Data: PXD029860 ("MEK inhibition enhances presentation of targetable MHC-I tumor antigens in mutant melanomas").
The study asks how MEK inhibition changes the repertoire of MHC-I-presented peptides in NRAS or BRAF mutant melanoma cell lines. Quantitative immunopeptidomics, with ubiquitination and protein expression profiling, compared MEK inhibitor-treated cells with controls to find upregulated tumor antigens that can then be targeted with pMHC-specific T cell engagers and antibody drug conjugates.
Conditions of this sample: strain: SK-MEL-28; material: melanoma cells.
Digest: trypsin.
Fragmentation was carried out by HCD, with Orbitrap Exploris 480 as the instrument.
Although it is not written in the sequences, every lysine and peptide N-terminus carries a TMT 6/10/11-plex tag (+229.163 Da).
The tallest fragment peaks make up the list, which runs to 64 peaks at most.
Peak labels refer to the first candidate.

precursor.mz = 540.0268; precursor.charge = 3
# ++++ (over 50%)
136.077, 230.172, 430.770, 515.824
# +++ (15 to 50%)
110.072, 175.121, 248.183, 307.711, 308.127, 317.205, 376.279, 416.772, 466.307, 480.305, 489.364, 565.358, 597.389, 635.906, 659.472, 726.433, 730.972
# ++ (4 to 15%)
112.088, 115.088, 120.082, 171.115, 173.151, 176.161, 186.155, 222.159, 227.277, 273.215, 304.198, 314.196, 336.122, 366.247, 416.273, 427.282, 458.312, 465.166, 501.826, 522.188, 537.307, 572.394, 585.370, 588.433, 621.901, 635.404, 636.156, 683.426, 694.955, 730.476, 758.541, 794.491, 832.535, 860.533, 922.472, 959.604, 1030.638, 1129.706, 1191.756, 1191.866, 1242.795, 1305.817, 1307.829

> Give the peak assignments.
ion	m/z
y1 +K	376.279
y2 +L	489.364
y3 +V	588.433
y4 +A	659.472
y5 +V	758.541
b3(2+) +KSG	366.247
b4 +E	860.533
b4(2+)	430.770
b5 +V	959.604
b5(2+)	480.305
b6 +A	1030.638
b6(2+)	515.824
b7 +V	1129.706
b7(2+)	565.358
b8 +L	1242.795
b8(2+)	621.901
a4	832.535
cleaved tag	230.172

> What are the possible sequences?
1) KSGEVAVLK | high, 98%

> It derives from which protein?
ADP-ribose glycohydrolase OARD1 (OARD1, Q9Y530), residues 64 to 72.

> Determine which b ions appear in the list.
b3, b4, b5, b6, b7 and b8.

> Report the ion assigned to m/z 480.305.
m/z 480.305 is assigned as b5(2+), that is, the first 5 residues (KSGEV), charge 2+.